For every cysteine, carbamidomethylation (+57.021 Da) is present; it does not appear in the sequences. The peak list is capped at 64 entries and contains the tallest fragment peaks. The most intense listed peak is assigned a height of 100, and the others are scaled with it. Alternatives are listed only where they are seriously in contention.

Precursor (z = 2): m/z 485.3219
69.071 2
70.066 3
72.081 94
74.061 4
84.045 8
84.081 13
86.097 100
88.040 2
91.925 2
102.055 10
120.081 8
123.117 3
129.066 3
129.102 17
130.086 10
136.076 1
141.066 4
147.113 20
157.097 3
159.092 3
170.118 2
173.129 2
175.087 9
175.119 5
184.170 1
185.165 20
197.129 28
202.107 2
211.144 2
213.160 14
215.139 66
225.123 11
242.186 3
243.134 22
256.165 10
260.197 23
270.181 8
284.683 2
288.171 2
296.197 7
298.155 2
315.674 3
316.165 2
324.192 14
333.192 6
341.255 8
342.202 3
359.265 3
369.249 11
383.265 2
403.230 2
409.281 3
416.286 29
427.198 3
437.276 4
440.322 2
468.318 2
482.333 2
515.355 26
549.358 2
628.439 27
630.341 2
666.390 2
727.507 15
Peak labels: 147.113 -> y1 +K, 260.197 -> y2 +L, 359.265 -> y3 +V, 416.286 -> y4 +G, 515.355 -> y5 +V, 628.439 -> y6 +L, 727.507 -> y7 +V, 243.134 -> b2 +EL, 342.202 -> b3 +V, 129.102 -> y1-H2O, 130.086 -> y1-NH3, 242.186 -> y2-H2O, 341.255 -> y3-H2O, 225.123 -> b2-H2O, 324.192 -> b3-H2O, 437.276 -> b4-H2O, 102.055 -> a1, 215.139 -> a2, 157.097 -> int(VG), 185.165 -> int(LV-CO), 213.160 -> int(LV), 256.165 -> int(VGV), 270.181 -> int(LVG), 369.249 -> int(VLVG), 72.081 -> imm(V), 84.045 -> imm(E-H2O), 84.081 -> imm(K-NH3), 86.097 -> imm(L/I)
Best candidate: ELVLVGVLK
Estimated confidence: very high, 99%
Mods: none
Mass error: +2.3 ppm
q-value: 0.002
Protein: Hypoxanthine phosphoribosyltransferase (hpt, L7VSC8)
Protein positions: 31-39
Neutral mass: 968.629 Da
Order not shown by the fragments: E1-L2

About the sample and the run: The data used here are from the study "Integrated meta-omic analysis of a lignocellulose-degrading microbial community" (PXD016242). Experimental condition: organism: SEM1b microbial consortium (Ruminiclostridium thermocellum, Coprothermobacter proteolyticus, Methanothermobacter thermautotrophicus and others); material: cells from culture; medium: spruce cellulose medium; time: 13 h. Cleaved with trypsin. Measured on Q Exactive (HCD).